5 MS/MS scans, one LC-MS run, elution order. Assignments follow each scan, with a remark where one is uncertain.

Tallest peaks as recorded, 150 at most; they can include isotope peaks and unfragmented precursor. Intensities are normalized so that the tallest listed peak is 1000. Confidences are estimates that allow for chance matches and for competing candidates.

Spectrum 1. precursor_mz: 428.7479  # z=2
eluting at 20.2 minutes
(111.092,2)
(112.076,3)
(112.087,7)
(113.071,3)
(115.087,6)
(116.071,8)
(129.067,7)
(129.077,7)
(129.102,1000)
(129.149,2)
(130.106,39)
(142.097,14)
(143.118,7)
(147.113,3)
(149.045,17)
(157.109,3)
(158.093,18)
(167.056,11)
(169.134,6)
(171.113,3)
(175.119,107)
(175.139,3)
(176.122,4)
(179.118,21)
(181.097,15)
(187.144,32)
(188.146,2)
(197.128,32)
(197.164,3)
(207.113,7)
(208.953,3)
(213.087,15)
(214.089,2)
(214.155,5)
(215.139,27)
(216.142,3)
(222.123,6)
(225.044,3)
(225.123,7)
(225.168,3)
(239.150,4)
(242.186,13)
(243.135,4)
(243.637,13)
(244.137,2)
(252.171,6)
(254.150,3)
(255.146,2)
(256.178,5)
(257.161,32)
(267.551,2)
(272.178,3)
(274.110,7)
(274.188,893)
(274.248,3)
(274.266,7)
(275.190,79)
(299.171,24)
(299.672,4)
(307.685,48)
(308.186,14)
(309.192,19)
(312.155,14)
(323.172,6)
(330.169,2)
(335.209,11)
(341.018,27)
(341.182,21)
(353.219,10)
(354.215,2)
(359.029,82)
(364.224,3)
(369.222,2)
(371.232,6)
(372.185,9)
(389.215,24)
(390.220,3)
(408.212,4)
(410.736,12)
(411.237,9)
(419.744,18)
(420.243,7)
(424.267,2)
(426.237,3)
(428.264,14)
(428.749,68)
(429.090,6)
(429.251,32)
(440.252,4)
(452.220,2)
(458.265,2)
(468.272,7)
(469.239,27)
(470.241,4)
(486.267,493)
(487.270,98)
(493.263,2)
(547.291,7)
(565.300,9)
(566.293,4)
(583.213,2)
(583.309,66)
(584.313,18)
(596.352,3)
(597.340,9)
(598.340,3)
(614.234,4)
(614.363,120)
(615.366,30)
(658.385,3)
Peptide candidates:
- (+27.99)-TIKPDVR | 0.90
Neutral mass: 855.481 Da
Fragment assignments:
mz,ion
112.09,Imm-R-17
157.11,y1-18
158.09,y1-17
175.12,y1
176.12,y1 M+1
213.09,int(PD)
214.09,int(PD) M+1
215.14,a2
216.14,a2 M+1
225.12,b2-18
242.19,int(IK)
243.14,b2
243.64,y4^2+
244.14,y4^2+ M+1
256.18,y2-18
257.16,y2-17
274.19,y2
275.19,y2 M+1
299.17,y5-17^2+
299.67,y5-17^2+ M+1
307.69,y5^2+
308.19,y5^2+ M+1
312.16,int(PDV)
341.18,int(KPD)
353.22,b3-18
364.22,y6^2+
371.23,b3
372.19,y3-17
389.22,y3
390.22,y3 M+1
419.74,precursor-18^2+
420.24,precursor-18^2+ M+1
428.75,precursor^2+
429.25,precursor^2+ M+1
440.25,int(KPDV)
469.24,y4-17
470.24,y4-17 M+1
486.27,y4
487.27,y4 M+1
565.30,b5-18
583.31,b5
584.31,b5 M+1
596.35,y5-18
597.34,y5-17
598.34,y5-17 M+1
614.36,y5
615.37,y5 M+1

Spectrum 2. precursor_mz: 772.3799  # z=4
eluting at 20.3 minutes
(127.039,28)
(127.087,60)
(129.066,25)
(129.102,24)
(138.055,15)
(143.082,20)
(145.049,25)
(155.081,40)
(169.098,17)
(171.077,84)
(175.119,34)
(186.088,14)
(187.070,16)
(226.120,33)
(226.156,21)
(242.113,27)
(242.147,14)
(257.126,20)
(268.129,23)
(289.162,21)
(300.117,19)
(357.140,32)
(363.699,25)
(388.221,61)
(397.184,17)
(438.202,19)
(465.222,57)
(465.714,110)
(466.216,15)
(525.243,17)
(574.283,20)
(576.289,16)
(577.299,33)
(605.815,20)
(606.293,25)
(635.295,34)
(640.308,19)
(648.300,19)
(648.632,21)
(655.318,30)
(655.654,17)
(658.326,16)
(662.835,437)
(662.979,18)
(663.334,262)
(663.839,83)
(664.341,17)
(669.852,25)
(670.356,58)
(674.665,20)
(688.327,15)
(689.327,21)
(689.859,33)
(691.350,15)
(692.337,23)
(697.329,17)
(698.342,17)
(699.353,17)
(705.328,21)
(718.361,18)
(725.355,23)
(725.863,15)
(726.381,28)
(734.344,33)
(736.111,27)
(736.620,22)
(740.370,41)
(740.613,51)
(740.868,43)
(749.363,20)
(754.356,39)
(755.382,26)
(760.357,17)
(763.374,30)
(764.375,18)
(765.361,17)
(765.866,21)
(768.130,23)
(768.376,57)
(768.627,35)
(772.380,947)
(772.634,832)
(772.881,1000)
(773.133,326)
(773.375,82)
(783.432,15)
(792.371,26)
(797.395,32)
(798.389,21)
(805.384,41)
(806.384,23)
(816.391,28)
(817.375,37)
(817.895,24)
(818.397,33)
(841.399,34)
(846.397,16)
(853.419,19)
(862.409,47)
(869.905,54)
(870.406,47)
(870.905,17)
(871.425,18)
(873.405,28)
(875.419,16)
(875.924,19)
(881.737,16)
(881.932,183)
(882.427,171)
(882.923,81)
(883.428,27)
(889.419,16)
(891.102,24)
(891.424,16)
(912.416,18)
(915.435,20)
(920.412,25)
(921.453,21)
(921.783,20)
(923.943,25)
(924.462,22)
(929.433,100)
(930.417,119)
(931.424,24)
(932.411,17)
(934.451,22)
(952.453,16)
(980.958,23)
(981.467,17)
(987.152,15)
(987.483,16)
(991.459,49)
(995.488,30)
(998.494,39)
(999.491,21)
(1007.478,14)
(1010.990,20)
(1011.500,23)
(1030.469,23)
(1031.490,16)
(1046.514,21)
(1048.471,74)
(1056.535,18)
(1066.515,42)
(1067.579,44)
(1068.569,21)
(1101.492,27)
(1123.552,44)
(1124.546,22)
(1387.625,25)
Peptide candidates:
- GAP(+15.99)GERGPSGLAGPKGANGDP(+15.99)GRP(+15.99)GEP(+15.99)GLP(+15.99)GAR | 0.35
Neutral mass: 3085.490 Da
Fragment assignments:
mz,ion
129.07,b2
175.12,y1
226.12,int(AGP)
242.11,b3
300.12,int(P(+15.99)GE)
357.14,int(GEP(+15.99)G)
655.32,y20^3+
655.65,y20^3+ M+1
662.84,y13^2+
663.33,y13^2+ M+1
663.84,y13^2+ M+2
664.34,y13^2+ M+3
740.37,y31^4+
768.13,precursor-17^4+
768.38,precursor-17^4+ M+1
768.63,precursor-17^4+ M+2
772.38,precursor^4+
772.63,precursor^4+ M+1
772.88,precursor^4+ M+2
773.13,precursor^4+ M+3
841.40,y17^2+
853.42,b28^3+
869.91,y18^2+
870.41,y18^2+ M+1
870.91,y18^2+ M+2
873.41,b20-17^2+
881.93,b20^2+
882.43,b20^2+ M+1
882.92,b20^2+ M+2
883.43,b20^2+ M+3
891.10,b29^3+
929.43,b21-18^2+
995.49,b11
998.49,y10
999.49,y10 M+1
1010.99,y21^2+
1011.50,y21^2+ M+1
1046.51,y22^2+
1066.52,b12
1123.55,b13
1124.55,b13 M+1

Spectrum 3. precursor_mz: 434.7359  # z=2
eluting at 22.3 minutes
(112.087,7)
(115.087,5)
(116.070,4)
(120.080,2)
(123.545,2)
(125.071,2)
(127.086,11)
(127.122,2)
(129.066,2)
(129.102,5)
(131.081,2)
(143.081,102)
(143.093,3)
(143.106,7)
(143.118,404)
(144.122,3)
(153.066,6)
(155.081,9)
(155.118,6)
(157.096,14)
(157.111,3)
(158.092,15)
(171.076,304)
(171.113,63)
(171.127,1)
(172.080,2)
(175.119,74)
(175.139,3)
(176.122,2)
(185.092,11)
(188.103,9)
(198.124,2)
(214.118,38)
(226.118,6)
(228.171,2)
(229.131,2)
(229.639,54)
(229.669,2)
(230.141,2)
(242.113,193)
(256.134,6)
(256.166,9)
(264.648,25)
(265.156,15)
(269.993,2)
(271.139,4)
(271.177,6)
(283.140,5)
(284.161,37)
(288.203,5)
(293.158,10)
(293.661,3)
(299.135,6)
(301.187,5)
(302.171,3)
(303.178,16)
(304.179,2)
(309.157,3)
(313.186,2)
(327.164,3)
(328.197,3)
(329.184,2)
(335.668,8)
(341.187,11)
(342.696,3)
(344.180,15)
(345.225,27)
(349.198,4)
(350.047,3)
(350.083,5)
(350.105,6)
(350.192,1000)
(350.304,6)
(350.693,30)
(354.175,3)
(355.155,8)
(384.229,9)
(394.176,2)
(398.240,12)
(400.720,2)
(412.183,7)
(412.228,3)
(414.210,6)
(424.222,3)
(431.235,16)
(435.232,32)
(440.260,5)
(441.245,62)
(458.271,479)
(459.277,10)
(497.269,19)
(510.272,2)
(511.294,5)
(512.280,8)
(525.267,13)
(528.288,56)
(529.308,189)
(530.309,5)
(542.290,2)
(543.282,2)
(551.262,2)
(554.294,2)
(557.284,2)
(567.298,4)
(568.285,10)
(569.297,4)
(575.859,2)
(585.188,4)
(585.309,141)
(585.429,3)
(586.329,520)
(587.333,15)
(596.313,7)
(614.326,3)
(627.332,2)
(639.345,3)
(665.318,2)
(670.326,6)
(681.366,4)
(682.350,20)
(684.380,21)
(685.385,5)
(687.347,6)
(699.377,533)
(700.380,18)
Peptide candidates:
- (+27.99)-GVVGPQGAR | 0.35
Neutral mass: 867.457 Da
Fragment assignments:
mz,ion
112.09,Imm-R-17
157.10,a2
158.09,y1-17
175.12,y1
176.12,y1 M+1
185.09,b2
229.13,y2-17
256.13,y5-17^2+
256.17,a3
264.65,y5^2+
284.16,b3
293.16,y6^2+
293.66,y6^2+ M+1
303.18,y3
304.18,y3 M+1
342.70,y7^2+
414.21,y4-17
431.24,y4
528.29,y5
568.29,y6-17
585.31,y6
684.38,y7
685.39,y7 M+1

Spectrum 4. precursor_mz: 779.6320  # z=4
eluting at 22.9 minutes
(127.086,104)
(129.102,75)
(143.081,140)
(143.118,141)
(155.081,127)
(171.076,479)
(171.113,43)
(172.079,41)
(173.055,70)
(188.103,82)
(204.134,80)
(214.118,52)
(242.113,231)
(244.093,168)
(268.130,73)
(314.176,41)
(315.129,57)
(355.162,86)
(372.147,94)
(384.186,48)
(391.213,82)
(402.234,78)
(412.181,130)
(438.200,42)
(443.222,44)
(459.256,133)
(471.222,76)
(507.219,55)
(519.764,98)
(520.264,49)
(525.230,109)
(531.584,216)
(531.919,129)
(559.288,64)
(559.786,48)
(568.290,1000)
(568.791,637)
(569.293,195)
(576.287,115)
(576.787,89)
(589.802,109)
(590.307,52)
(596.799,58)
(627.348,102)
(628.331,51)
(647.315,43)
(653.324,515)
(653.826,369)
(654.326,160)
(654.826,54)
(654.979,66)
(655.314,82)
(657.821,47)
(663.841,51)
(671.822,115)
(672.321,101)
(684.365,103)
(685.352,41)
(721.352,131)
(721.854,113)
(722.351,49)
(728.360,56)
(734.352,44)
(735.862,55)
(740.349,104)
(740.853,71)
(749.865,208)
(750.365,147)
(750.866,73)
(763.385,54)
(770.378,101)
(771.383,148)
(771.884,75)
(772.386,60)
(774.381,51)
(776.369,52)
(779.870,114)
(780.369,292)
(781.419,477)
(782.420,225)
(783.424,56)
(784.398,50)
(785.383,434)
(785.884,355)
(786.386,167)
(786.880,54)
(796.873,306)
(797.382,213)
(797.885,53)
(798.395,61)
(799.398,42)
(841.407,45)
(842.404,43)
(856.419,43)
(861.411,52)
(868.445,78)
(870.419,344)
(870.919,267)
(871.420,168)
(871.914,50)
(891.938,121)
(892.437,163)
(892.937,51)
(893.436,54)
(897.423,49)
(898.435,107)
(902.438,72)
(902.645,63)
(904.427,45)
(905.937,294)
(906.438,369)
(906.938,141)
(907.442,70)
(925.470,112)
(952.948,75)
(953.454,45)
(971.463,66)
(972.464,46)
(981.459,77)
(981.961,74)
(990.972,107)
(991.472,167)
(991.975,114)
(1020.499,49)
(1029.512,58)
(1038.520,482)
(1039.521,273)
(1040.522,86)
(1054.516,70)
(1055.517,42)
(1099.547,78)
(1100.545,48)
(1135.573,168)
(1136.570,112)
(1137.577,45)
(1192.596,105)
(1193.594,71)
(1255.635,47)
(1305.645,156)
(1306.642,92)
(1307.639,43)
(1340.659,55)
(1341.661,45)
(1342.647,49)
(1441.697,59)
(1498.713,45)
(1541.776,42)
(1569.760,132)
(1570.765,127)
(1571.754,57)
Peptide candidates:
- DGAAGVKGDRGETGAVGAP(+15.99)GAP(+15.99)GPP(+15.99)GSPGPAGPTGK | 0.75
Neutral mass: 3114.499 Da
Fragment assignments:
mz,ion
127.09,int(GP-28)
129.10,y1-18
143.08,int(AA)
143.12,int(AV-28)
155.08,int(GP)
171.08,int(P(+15.99)G)
171.11,int(AV)
172.08,int(P(+15.99)G) M+1
173.06,b2
204.13,y2
242.11,int(GAP(+15.99))
244.09,b3
268.13,int(P(+15.99)GP)
314.18,y7^2+
315.13,b4
355.16,int(P(+15.99)GAP(+15.99))
372.15,b5
391.21,y9^2+
402.23,y4
412.18,int(P(+15.99)GAP(+15.99)G)
438.20,int(P(+15.99)GPP(+15.99)G)
443.22,a6
459.26,y5
471.22,b6
519.76,y12^2+
520.26,y12^2+ M+1
525.23,int(P(+15.99)GPP(+15.99)GS)
559.29,y13-18^2+
559.79,y13-18^2+ M+1
568.29,y13^2+
568.79,y13^2+ M+1
569.29,y13^2+ M+2
596.80,y14^2+
627.35,y7
653.32,y15^2+
653.83,y15^2+ M+1
654.33,y15^2+ M+2
654.83,y15^2+ M+3
671.82,b15^2+
672.32,b15^2+ M+1
684.37,y8
721.35,b16^2+
721.85,b16^2+ M+1
722.35,b16^2+ M+2
749.87,b17^2+
750.37,b17^2+ M+1
750.87,b17^2+ M+2
781.42,y9
782.42,y9 M+1
783.42,y9 M+2
785.38,b18^2+
785.88,b18^2+ M+1
786.39,b18^2+ M+2
786.88,b18^2+ M+3
861.41,b20-18^2+
868.45,y10
870.42,b20^2+
870.92,b20^2+ M+1
871.42,b20^2+ M+2
897.42,b21-17^2+
905.94,b21^2+
906.44,b21^2+ M+1
906.94,b21^2+ M+2
907.44,b21^2+ M+3
925.47,y11
971.46,b34^3+
990.97,b23^2+
991.47,b23^2+ M+1
991.98,b23^2+ M+2
1038.52,y12
1039.52,y12 M+1
1040.52,y12 M+2
1135.57,y13
1136.57,y13 M+1
1137.58,y13 M+2
1192.60,y14
1193.59,y14 M+1
1305.65,y15
1306.64,y15 M+1
1307.64,y15 M+2
1441.70,b16
1498.71,b17
1569.76,b18
1570.77,b18 M+1

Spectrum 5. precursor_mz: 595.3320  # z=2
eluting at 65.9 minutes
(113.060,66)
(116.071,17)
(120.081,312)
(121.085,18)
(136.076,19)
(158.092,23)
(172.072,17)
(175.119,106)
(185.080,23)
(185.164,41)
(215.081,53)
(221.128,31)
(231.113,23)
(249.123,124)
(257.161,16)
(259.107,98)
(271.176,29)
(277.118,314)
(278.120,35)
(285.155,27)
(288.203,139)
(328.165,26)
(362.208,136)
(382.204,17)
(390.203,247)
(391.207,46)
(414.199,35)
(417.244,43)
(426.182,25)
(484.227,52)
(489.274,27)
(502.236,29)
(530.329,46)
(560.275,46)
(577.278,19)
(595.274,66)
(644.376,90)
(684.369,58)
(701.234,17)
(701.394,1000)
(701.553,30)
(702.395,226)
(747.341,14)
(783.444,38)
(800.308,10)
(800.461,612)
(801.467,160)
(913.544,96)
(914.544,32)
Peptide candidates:
- (+27.99)-TFLVGNLEIR | 0.90
Neutral mass: 1188.649 Da
Fragment assignments:
mz,ion
120.08,Imm-F
121.09,Imm-F M+1
158.09,y1-17
172.07,int(GN)
175.12,y1
249.12,a2
259.11,b2-18
271.18,y2-17
277.12,b2
278.12,b2 M+1
285.16,int(GNL)
288.20,y2
362.21,a3
390.20,b3
391.21,b3 M+1
414.20,int(GNLE)
417.24,y3
489.27,b4
530.33,y4
644.38,y5
684.37,y6-17
701.39,y6
702.40,y6 M+1
800.46,y7
801.47,y7 M+1
913.54,y8
914.54,y8 M+1

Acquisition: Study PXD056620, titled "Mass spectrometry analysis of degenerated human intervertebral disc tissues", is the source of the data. The sample under study is from Homo sapiens. enzyme=trypsin. MS2 spectra: HCD, acquired on Q Exactive HF.